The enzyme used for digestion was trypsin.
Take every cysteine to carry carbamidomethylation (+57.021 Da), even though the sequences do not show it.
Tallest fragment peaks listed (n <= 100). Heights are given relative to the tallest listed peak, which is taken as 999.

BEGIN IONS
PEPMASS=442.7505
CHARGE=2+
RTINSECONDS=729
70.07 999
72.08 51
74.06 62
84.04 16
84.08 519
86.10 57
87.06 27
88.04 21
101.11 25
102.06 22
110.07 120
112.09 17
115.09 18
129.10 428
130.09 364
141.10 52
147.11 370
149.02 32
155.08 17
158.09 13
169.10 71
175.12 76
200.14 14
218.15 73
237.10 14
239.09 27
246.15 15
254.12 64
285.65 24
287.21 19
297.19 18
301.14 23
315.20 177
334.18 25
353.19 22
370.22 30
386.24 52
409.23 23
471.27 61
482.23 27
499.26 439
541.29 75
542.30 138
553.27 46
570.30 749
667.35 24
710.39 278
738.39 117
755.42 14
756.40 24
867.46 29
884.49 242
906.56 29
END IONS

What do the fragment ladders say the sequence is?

The precursor is at m/z 442.7505, its charge is 2+, and its neutral mass is 883.486 Da.

y series, read from the C-terminus, starting from water plus a proton (19.018):
y1 147.11: +128.09 = K
y2 218.15: +71.04 = A
y3 315.20: +97.05 = P
y4 386.24: +71.04 = A
Between the last y ion and the whole peptide (MH+): 498.25 = residues not identified by this step

b-ion series, N-terminus onward, starting at 1.007 (a proton):
b? 370.22: +369.21 = residues not identified by this step
b? 499.26: +129.04 = E
b? 570.30: +71.04 = A
b? 667.35: +97.05 = P
b? 738.39: +71.04 = A
Gap from the last b ion to MH+ - H2O: 128.09 = K

Together the steps give [369.21 Da]EAPAK, with each open stretch written as its mass.

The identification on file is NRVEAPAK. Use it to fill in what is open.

NRV accounts for the 369.21 gap (calc. 369.212).
Total: 883.488 Da calculated, 883.486 Da from the precursor.

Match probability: 99%
Interpreted peaks:
ion	m/z
y1	147.11
y2	218.15
y3	315.20
y4	386.24
b3	370.22
b4	499.26
b5	570.30
b5^2	285.65
b6	667.35
b6^2	334.18
b7	738.39
y1-H2O	129.10
y1-NH3	130.09
y2-H2O	200.14
y3-H2O	297.19
b2-NH3	254.12
b3-NH3	353.19
b4-NH3	482.23
b5-NH3	553.27
a1	87.06
a4	471.27
a5	542.30
a7	710.39
p	884.49
int. AP-CO	141.10
int. AP	169.10
imm P	70.07
imm V	72.08
imm E-H2O	84.04
imm K-NH3	84.08
imm K	101.11
imm E	102.06
imm R-NH3	112.09